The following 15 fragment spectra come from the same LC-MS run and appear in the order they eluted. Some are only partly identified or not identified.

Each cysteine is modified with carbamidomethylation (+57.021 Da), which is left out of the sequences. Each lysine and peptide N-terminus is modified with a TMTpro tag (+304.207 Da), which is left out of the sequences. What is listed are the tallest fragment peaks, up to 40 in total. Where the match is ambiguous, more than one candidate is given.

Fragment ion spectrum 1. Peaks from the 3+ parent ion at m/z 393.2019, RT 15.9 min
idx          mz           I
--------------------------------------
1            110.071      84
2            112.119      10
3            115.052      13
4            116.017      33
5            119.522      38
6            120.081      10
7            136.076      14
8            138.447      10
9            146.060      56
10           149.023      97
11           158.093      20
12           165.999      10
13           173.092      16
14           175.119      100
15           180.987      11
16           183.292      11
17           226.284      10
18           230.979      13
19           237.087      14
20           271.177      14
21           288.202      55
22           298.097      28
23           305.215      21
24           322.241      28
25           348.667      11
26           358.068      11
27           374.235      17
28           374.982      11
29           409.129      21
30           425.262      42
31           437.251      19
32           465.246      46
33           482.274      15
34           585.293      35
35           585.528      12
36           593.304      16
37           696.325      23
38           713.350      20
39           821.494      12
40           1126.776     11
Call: unknown

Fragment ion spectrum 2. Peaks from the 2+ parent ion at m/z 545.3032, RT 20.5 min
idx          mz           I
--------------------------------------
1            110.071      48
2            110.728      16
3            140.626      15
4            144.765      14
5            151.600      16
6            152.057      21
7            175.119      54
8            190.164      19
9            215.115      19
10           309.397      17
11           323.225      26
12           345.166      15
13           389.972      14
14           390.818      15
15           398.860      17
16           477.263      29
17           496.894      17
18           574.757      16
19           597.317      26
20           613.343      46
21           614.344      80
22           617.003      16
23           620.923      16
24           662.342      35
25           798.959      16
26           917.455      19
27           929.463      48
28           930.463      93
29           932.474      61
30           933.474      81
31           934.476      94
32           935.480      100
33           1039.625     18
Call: GDQGPVGR
Est. probability: 60%
Fragment ions: 175.119 (y1), 215.115 (y2-NH3), 477.263 (b2), 613.343 (y6), 662.342 (b4)

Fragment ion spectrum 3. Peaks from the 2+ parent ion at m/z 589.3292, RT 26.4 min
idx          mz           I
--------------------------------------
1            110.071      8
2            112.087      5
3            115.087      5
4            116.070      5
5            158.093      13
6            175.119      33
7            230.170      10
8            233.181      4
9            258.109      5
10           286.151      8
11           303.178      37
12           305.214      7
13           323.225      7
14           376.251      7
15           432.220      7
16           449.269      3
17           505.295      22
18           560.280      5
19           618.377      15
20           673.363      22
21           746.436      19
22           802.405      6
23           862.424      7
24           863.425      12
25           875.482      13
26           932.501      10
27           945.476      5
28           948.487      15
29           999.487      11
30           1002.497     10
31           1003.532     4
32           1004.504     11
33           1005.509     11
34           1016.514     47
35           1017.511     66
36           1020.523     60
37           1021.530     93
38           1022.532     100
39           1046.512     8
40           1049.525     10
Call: AELQEGAR
Est. probability: 99%
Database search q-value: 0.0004 | Protein: Apolipoprotein A-I (APOA1, P02647)
Fragment ions: 112.087 (immonium R-NH3), 158.093 (y1-NH3), 175.119 (y1), 258.109 (int(EGA)), 286.151 (y3-NH3), 303.178 (y3), 305.214 (cleaved tag), 376.251 (b1), 432.220 (y4), 505.295 (b2), 560.280 (y5), 618.377 (b3), 673.363 (y6), 746.436 (b4), 802.405 (y7), 875.482 (b5), 932.501 (b6), 1003.532 (b7)

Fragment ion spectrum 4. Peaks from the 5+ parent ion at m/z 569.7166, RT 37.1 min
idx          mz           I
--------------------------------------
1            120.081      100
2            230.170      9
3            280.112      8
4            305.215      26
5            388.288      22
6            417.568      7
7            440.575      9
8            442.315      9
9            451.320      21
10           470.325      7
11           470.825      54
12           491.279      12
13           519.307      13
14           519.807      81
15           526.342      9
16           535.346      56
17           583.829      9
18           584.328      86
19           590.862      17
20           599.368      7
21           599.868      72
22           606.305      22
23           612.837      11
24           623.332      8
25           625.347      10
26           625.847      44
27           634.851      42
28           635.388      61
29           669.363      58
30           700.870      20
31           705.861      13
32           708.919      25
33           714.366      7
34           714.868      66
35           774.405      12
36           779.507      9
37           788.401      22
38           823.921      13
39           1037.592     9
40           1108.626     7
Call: ADDKETCFAEEGKK
Est. probability: 99%
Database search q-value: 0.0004 | Protein: Albumin (ALB, P02768)
Fragment ions: 120.081 (immonium F), 305.215 (cleaved tag), 442.315 (y2^2), 451.320 (y1), 470.825 (y3^2), 491.279 (b2), 519.807 (b4^2), 526.342 (y4-H2O^2), 535.346 (y4^2), 584.328 (b5^2), 590.862 (y5-H2O^2), 599.868 (y5^2), 606.305 (b3), 625.847 (b6-H2O^2), 634.851 (b6^2), 635.388 (y6^2), 705.861 (b7-H2O^2), 708.919 (y7^2), 714.868 (b7^2), 788.401 (b8^2), 823.921 (b9^2)

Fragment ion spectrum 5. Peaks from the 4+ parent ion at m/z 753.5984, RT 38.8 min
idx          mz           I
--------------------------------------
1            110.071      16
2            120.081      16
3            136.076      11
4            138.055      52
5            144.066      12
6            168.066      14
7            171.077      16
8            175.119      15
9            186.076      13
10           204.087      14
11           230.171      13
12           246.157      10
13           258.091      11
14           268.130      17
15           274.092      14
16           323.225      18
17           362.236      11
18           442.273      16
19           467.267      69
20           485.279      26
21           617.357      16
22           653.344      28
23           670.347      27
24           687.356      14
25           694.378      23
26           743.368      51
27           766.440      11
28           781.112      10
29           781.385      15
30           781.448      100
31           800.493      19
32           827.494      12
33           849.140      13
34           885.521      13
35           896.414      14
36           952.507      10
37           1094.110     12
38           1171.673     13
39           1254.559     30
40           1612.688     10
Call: SSSSVTTSETQPCTPSSSDYSDLQR
Est. probability: 90%
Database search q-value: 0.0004 | Protein: Vasodilator-stimulated phosphoprotein (VASP, P50552)
Fragment ions: 136.076 (immonium Y), 175.119 (y1), 653.344 (b4), 781.385 (y6), 896.414 (y7), 1254.559 (y11), 1612.688 (y14)

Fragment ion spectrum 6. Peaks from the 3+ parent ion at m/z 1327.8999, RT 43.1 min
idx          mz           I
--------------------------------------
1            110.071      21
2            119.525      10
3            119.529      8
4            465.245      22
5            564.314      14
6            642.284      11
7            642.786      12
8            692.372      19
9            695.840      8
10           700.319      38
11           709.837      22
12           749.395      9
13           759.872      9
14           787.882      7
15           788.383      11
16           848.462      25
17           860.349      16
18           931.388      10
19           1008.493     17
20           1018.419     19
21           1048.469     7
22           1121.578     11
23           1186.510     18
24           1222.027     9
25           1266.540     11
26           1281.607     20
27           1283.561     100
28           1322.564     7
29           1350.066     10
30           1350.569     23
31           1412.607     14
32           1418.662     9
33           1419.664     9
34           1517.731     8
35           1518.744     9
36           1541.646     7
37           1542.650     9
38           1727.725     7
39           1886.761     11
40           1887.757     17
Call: CVQGVCLCHVGYGGEDCGQEEPPASACPGGCGPR
Est. probability: 99%
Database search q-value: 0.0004 | Protein: Tenascin-X (TNXB, P22105)
Fragment ions: 110.071 (immonium H), 465.245 (b1), 564.314 (b2), 642.284 (y13^2), 642.786 (y13^2 isotope), 692.372 (b3), 700.319 (y7), 709.837 (b9^2), 749.395 (b4), 787.882 (b11^2), 788.383 (b11^2 isotope), 848.462 (b5), 860.349 (y8), 931.388 (y9), 1008.493 (b6), 1018.419 (y10), 1048.469 (b16^2), 1121.578 (b7), 1186.510 (y12), 1266.540 (y13-NH3), 1281.607 (b8), 1283.561 (y13), 1350.066 (b21^2), 1350.569 (b21^2 isotope), 1412.607 (y14), 1418.662 (b9), 1419.664 (b9 isotope), 1517.731 (b10), 1518.744 (b10 isotope), 1541.646 (y15), 1542.650 (y15 isotope), 1886.761 (y18), 1887.757 (y18 isotope)

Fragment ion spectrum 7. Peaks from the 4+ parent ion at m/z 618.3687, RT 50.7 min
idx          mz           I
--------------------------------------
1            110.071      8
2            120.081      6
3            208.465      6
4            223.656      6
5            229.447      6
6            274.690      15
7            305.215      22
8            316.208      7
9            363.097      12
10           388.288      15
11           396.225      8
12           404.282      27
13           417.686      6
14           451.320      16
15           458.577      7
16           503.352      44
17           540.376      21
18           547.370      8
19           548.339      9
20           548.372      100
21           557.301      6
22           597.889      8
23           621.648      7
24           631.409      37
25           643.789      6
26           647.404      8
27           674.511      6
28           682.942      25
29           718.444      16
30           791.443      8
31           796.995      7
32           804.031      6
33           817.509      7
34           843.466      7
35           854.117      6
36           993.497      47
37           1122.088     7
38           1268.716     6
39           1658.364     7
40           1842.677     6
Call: VVQCSDLGLDKVPK
Est. probability: 99%
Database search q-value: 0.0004 | Protein: Decorin (DCN, P07585)
Fragment ions: 274.690 (y2^2), 305.215 (cleaved tag), 363.097 (int(CSD)), 404.282 (b1), 451.320 (y1), 503.352 (b2), 540.376 (y4^2), 548.339 (int(DK)), 548.372 (y2), 597.889 (y5^2), 631.409 (b3), 647.404 (int(DKV)), 682.942 (y7^2), 718.444 (int(GLDK)), 791.443 (b4), 796.995 (y9^2), 993.497 (b6)

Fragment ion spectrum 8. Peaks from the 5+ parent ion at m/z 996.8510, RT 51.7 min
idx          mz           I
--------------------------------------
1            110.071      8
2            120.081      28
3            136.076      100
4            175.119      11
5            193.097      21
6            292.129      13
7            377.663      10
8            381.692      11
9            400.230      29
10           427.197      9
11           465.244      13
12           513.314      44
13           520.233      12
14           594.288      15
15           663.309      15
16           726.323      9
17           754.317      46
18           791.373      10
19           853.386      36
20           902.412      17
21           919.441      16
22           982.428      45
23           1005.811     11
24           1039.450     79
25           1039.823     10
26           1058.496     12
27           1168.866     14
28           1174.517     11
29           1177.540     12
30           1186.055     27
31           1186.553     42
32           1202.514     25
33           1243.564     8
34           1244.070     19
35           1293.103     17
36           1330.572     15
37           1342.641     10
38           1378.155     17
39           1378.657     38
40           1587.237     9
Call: CECVEGYQFSDEGTCVAVVDQRPINYCETGLHNCDIPQR
Est. probability: 90%
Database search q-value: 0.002 | Protein: Nidogen-1 (NID1, P14543)
Fragment ions: 110.071 (immonium H), 120.081 (immonium F), 136.076 (immonium Y), 175.119 (y1), 292.129 (int(YQ)), 400.230 (y3), 465.244 (b1), 513.314 (y4), 594.288 (b2), 726.323 (a3), 754.317 (b3), 853.386 (b4), 902.412 (y7), 982.428 (b5), 1039.450 (b6), 1174.517 (a7), 1177.540 (y19-NH3^2), 1186.055 (y19^2), 1186.553 (y19^2 isotope), 1202.514 (b7), 1243.564 (y20^2), 1244.070 (y20^2 isotope), 1293.103 (y21^2), 1330.572 (b8), 1342.641 (y22^2), 1378.155 (y23^2), 1378.657 (y23^2 isotope)

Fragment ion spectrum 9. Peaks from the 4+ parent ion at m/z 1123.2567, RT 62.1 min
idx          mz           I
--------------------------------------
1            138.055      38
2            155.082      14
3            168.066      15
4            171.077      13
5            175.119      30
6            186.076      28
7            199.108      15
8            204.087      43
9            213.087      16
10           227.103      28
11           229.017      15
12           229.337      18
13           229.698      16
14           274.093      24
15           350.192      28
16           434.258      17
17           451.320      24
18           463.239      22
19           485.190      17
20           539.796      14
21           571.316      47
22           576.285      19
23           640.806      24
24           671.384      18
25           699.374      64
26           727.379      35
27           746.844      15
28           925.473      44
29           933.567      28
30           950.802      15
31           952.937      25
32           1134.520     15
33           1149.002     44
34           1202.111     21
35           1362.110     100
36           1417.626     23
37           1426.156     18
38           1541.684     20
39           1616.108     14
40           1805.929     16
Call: EHQPEPEEETEQPTLDYNDQIEREDYEDFEYIR
Est. probability: 90%
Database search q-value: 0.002 | Protein: Adipocyte enhancer-binding protein 1 (AEBP1, Q8IUX7)
Fragment ions: 175.119 (y1), 199.108 (int(PT)), 227.103 (int(PE)), 350.192 (b3^2), 434.258 (b1), 463.239 (b5^2), 485.190 (int(EPEE)), 571.316 (b2), 576.285 (b7^2), 640.806 (b8^2), 671.384 (a3), 699.374 (b3), 727.379 (y5), 746.844 (b10-H2O^2), 925.473 (b5), 952.937 (y14^2), 1134.520 (y8), 1149.002 (y17^2), 1362.110 (y21^2), 1417.626 (y22-NH3^2), 1426.156 (y22^2)

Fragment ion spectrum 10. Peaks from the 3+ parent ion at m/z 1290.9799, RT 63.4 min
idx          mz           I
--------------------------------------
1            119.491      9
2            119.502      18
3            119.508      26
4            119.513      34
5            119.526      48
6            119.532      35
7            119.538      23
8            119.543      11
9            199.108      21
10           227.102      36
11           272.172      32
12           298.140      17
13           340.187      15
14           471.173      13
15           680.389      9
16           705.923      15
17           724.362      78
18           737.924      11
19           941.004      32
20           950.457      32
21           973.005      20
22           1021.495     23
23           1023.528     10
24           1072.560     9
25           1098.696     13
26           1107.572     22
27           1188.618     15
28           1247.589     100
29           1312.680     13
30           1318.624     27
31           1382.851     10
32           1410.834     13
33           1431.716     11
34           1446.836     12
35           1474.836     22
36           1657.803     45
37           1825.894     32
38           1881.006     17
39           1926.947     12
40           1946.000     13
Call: RLGPVSALGM[Oxidation]TAPEEDTPAPELAPEAPEPPEEPR
Est. probability: 90%
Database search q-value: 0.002 | Protein: Tenascin-X (TNXB, P22105)
Fragment ions: 199.108 (int(TP)), 227.102 (int(PE)), 272.172 (y2), 298.140 (int(APE)), 340.187 (int(PEL)), 471.173 (int(PEED)), 724.362 (y6), 737.924 (b12^2), 950.457 (y8), 973.005 (b16^2), 1021.495 (y9), 1023.528 (b17^2), 1098.696 (b8), 1107.572 (b19^2), 1247.589 (y11), 1312.680 (b23^2), 1318.624 (y12), 1410.834 (b12-CH4SO), 1431.716 (y13), 1446.836 (a12), 1474.836 (b12), 1657.803 (y15), 1825.894 (y17), 1881.006 (b16-CH4SO), 1926.947 (y18)

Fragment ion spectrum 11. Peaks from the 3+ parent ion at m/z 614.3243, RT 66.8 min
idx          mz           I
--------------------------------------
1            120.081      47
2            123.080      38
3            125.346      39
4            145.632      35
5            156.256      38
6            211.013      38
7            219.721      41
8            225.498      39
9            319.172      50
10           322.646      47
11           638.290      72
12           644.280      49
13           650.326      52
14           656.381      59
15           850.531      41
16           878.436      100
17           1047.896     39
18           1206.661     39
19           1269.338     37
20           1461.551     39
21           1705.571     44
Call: ACNLDVILGFDGSR
Est. probability: 90%
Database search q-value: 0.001 | Protein: Collagen alpha-3(VI) chain (COL6A3, P12111)
Fragment ions: 120.081 (immonium F), 319.172 (y3), 638.290 (y6), 650.326 (b3), 878.436 (b5)

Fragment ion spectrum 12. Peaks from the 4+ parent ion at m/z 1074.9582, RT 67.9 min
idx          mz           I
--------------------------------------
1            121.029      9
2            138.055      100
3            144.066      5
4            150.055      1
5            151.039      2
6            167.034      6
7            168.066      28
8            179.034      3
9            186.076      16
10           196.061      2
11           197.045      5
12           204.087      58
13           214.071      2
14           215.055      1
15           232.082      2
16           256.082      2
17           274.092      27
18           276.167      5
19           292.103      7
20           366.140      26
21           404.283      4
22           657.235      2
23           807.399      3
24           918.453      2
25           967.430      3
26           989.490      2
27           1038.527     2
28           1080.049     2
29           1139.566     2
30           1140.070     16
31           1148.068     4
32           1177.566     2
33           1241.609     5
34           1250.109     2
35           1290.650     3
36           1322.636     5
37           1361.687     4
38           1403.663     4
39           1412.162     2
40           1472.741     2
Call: unknown

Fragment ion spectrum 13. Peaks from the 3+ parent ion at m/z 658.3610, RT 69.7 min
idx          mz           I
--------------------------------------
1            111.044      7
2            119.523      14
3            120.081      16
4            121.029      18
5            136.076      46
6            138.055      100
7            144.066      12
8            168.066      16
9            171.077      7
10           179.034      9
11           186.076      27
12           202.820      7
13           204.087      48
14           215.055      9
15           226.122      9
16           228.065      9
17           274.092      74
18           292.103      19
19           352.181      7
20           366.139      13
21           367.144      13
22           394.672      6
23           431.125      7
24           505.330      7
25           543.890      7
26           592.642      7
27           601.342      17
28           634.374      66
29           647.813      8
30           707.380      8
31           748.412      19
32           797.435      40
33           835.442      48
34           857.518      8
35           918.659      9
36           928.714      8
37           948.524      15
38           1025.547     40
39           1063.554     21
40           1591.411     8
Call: SLEYLDLSFNQIAR
Est. probability: 99%
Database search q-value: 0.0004 | Protein: Lumican (LUM, P51884)
Fragment ions: 120.081 (immonium F), 136.076 (immonium Y), 505.330 (b2), 601.342 (y5), 634.374 (b3), 748.412 (y6), 797.435 (b4), 835.442 (y7), 948.524 (y8), 1025.547 (b6), 1063.554 (y9)

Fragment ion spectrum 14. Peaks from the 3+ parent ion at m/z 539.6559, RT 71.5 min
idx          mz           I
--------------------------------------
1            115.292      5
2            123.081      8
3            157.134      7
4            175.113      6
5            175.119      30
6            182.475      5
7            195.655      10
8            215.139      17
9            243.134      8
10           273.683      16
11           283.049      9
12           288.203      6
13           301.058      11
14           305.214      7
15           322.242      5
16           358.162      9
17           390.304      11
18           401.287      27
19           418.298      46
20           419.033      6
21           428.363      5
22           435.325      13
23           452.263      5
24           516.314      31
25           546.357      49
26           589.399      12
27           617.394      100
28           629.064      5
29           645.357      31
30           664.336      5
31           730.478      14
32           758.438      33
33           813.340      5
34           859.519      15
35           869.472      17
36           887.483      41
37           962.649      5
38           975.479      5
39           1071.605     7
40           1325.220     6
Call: IQAIELEDLLR
Est. probability: 99%
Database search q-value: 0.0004 | Protein: Biglycan (BGN, P21810)
Fragment ions: 175.119 (y1), 215.139 (int(IE-CO)), 243.134 (int(IE)), 288.203 (y2), 305.214 (cleaved tag), 358.162 (int(LED)), 390.304 (a1), 401.287 (y3), 418.298 (b1), 516.314 (y4), 546.357 (b2), 589.399 (a3), 617.394 (b3), 645.357 (y5), 730.478 (b4), 758.438 (y6), 859.519 (b5), 869.472 (y7-H2O), 887.483 (y7), 1071.605 (y9)

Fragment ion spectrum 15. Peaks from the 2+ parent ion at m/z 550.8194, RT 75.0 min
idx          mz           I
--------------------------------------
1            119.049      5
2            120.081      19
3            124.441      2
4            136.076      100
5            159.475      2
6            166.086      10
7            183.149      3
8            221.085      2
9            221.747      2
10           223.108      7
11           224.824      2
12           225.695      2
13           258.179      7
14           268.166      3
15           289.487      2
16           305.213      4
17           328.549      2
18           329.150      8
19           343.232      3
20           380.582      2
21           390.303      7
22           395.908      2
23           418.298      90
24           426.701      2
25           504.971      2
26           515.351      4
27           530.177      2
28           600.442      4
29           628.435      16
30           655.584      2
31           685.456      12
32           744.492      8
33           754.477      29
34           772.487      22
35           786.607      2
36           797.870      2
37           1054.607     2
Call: LPIGSYF
Est. probability: 99%
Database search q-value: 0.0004 | Protein: Mimecan (OGN, P20774)
Fragment ions: 120.081 (immonium F), 136.076 (immonium Y), 166.086 (y1), 268.166 (int(PIG)), 305.213 (cleaved tag), 329.150 (y2), 390.303 (a1), 418.298 (b1), 515.351 (b2), 600.442 (a3), 628.435 (b3), 685.456 (b4), 744.492 (a5), 754.477 (b5-H2O), 772.487 (b5)

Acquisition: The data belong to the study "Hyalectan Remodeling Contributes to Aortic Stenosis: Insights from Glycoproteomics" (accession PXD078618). Sample species: Homo sapiens. Sample details: material: aortic valve leaflet; extract: guanidine HCl extract, glycopeptide enriched (HILIC-Z); multiplexed groups: control valve, noncalcified and calcified regions of diseased valve, pooled reference. Proteolysis was carried out with trypsin. The instrument was Orbitrap Ascend, and the fragmentation method was HCD.